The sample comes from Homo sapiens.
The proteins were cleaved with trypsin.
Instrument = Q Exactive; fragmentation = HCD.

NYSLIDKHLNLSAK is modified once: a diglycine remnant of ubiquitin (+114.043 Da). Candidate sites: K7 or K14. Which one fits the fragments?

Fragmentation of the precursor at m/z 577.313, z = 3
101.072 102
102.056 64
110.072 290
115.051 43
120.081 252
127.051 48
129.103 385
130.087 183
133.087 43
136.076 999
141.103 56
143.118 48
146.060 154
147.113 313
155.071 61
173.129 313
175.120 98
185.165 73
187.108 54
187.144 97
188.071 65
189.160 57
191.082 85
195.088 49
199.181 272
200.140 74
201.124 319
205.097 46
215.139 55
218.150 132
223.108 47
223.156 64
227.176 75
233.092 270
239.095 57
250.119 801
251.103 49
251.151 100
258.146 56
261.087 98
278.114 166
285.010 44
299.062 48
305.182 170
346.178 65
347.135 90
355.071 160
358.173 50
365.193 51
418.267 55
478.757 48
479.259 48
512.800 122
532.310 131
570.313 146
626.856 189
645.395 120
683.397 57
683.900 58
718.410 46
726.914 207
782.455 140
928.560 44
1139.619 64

What is seen for y1 at 147.113, y3 at 305.182 and y7 at 782.455 fits K7 and does not fit K14. Localized to K7: NYSLIDK[GG]HLNLSAK.

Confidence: 0.99
What each peak is: {"110.07": "immonium H", "129.10": "y1-H2O", "130.09": "y1-NH3", "136.08": "immonium Y", "147.11": "y1", "199.18": "internal LI-CO", "200.14": "y2-H2O", "201.12": "y2-NH3", "218.15": "y2", "223.11": "internal YS-CO", "223.16": "internal HL-CO", "227.18": "internal LI", "233.09": "internal YS-H2O", "250.12": "a2", "251.10": "internal YS", "251.15": "internal HL", "258.15": "y5-NH3^2+", "261.09": "b2-NH3", "278.11": "b2", "305.18": "y3", "347.14": "b3-H2O", "358.17": "internal DK[GG]", "365.19": "internal HLN", "418.27": "y4", "512.80": "y8^2+", "532.31": "y5", "570.31": "y9^2+", "626.86": "y10^2+", "645.40": "y6", "683.40": "y11^2+", "683.90": "y11^2+ isotope", "726.91": "y12^2+", "782.46": "y7", "1139.62": "y9"}